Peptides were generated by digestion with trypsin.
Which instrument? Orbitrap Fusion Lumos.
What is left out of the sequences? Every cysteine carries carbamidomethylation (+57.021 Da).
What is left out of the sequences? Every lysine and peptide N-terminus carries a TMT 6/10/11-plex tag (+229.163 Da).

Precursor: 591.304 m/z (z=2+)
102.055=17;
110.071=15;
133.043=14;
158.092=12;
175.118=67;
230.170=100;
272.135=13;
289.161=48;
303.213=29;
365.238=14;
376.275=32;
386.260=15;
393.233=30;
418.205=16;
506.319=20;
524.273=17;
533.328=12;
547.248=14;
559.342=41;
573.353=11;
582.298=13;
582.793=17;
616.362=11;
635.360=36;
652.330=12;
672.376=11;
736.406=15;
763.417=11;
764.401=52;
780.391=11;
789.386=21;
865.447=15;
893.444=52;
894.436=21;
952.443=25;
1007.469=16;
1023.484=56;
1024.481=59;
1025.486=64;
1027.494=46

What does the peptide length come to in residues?
The peptide is 7 residues long.

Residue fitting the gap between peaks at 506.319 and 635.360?
For a gap of 129.041, the match is glutamate (E), with residue mass 129.043.

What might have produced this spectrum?
  YLEEENR 98%

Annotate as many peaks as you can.
mz,ion
102.055,imm(E)
158.092,y1-17
175.118,y1
230.170,cleaved tag
272.135,y2-17
289.161,y2
365.238,a1
393.233,b1
418.205,y3
506.319,b2
547.248,y4
582.298,p-18^2
582.793,p-17^2
635.360,b3
736.406,a4
764.401,b4
865.447,a5
893.444,b5

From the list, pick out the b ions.
b1, b2, b3, b4 and b5.

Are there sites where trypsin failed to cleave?
Missed sites: 0.

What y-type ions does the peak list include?
y1, y2, y3 and y4.

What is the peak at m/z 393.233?
The ion at m/z 393.233 is b1, corresponding to the first residue (Y), charge 1+.